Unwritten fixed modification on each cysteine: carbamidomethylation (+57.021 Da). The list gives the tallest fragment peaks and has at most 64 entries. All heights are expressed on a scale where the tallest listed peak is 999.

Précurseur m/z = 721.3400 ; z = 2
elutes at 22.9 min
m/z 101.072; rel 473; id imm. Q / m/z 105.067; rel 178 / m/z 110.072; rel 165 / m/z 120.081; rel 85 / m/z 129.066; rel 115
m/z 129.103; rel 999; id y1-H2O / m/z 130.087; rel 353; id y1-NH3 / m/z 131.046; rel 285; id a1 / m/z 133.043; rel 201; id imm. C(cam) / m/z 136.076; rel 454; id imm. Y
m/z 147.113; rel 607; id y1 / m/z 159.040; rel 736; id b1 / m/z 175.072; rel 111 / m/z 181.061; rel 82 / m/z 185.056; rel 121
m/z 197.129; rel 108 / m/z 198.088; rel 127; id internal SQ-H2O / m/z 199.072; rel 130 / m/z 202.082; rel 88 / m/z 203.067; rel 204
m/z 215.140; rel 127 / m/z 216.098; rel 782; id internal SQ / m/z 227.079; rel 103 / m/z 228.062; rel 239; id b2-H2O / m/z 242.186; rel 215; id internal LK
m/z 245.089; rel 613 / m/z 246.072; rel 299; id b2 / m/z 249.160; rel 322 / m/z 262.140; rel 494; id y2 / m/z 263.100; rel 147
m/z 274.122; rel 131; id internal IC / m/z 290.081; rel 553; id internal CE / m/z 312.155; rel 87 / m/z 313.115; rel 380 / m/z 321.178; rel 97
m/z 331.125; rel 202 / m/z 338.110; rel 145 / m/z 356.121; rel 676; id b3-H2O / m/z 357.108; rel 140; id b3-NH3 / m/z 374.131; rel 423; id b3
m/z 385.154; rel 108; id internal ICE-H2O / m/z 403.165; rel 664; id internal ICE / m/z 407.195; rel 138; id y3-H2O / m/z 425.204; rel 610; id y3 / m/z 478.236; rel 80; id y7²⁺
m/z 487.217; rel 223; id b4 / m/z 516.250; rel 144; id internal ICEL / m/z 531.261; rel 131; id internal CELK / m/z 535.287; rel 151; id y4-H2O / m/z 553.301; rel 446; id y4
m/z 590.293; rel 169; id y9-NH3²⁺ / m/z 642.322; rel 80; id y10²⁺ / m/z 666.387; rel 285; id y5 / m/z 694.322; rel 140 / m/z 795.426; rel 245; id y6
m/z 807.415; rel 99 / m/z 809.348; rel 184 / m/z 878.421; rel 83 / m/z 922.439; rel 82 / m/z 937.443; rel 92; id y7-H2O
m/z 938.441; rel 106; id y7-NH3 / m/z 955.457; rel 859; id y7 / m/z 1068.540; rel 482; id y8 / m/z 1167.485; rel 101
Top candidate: [Carbamyl]-DSQICELKYDK [probable, 90%]
Calculated mass: 1440.6555 Da; Bond coverage: 10 of 10; Source protein: Mesencephalic astrocyte-derived neurotrophic factor (MANF, P55145); Organism: Homo sapiens; Neutral mass: 1440.665 Da; Order not fixed by the main ion series: none

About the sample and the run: The sample is from Homo sapiens. Protease used: trypsin. The data were collected using HCD fragmentation.